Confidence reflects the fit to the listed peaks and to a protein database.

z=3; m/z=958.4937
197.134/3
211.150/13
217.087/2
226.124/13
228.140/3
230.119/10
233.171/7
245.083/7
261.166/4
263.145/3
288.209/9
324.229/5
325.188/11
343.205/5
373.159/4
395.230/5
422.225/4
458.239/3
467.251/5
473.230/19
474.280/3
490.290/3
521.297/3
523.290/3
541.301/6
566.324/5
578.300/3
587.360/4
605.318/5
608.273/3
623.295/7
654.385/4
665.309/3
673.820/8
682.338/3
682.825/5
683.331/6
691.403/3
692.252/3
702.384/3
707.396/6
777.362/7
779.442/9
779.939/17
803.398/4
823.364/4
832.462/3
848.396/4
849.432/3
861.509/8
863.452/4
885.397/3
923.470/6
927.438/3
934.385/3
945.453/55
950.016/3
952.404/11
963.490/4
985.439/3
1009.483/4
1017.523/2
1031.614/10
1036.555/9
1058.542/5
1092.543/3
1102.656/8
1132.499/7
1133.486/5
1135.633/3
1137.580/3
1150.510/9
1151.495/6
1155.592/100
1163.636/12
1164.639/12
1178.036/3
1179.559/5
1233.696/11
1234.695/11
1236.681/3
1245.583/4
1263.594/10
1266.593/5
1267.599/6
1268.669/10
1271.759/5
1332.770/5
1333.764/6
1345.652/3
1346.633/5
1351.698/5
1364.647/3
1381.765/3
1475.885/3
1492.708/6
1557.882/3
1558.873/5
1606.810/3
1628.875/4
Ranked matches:
1) FIN[+0.9840]TMSQEPTITQLLPLPAGDDETLK: 55%
2) FINTMSQ[+0.9840]EPTITQLLPLPAGDDETLK: 20%
3) another sequence or form: 25%
Same sequence; the site is what is uncertain.
Neutral mass: 2872.459 Da
Ions assigned for the first candidate:
a2 233.171
b2 261.166
internal-LLP 324.229
y9++ 473.230
y4 490.290
internal-PTITQ 541.301
y11++ 578.300
y5 605.318
b5 608.273
internal-PTITQL 654.385
y7 777.362
b7 823.364
y8 848.396
y9-H2O 927.438
b8-H2O 934.385
y9 945.453
b8 952.404
y19-NH3++ 1017.523
y10 1058.542
b10-H2O 1132.499
b10-NH3 1133.486
y11-H2O 1137.580
b10 1150.510
b10 M+1 1151.495
y11 1155.592
b11-H2O 1245.583
b11 1263.594
y12 1268.669
b12-H2O 1346.633
b12 1364.647
y13 1381.765
b13 1492.708

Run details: In terms of species, the sample is from Photorhabdus laumondii. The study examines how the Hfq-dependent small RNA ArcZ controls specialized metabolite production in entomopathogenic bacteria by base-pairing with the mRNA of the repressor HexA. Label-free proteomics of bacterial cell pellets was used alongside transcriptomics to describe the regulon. The digesting enzyme was trypsin. Acquisition was done on Q Exactive.